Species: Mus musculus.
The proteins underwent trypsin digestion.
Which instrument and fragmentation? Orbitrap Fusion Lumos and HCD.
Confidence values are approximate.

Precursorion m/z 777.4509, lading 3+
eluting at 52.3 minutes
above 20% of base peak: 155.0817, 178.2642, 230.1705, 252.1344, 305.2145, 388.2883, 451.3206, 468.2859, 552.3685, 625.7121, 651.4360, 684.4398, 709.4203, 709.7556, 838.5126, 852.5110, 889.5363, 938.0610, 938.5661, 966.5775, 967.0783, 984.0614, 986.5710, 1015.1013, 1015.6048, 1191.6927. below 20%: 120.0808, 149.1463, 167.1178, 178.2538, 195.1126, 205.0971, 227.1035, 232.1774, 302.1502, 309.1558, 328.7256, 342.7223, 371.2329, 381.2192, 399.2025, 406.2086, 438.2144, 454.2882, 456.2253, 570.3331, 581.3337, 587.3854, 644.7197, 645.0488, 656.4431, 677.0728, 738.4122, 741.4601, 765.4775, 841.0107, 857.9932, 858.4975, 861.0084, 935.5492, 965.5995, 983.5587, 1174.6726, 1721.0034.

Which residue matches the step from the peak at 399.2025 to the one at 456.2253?
A residue mass of 57.0215, that of glycine (G), matches the observed gap of 57.0228.

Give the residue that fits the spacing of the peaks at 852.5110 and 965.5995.
The distance between the peaks is 113.0885, which fits the residue mass of leucine or isoleucine (L/I), 113.0841.

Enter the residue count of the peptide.
It has 17 residues.

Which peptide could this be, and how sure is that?
FGPPGPPGK(tmtpro)PEISNVTK(tmtpro)
Assignment confidence: very high, 99%

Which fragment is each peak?
451.3206: y_1
552.3685: y_2
651.4360: y_3
765.4775: y_4
852.5110: y_5
965.5995: y_6
1191.6927: y_8
841.0107: y_10++
889.5363: y_11++
938.0610: y_12++
966.5775: y_13++
1015.1013: y_14++
677.0728: y_14+++
709.4203: y_15+++
205.0971: b_2
302.1502: b_3
399.2025: b_4
456.2253: b_5
570.3331: b_9++
1174.6726: y_8-NH3
438.2144: b_5-H2O
252.1344: internal-GPP
309.1558: internal-GPPG
406.2086: internal-PGPPG
587.3854: internal-PGK(tmtpro)
684.4398: internal-PPGK(tmtpro)
838.5126: internal-PGPPGK(tmtpro)
120.0808: immonium F
305.2145: tag ion
938.5661: y_12++ M+1
967.0783: y_13++ M+1
1015.6048: y_14++ M+1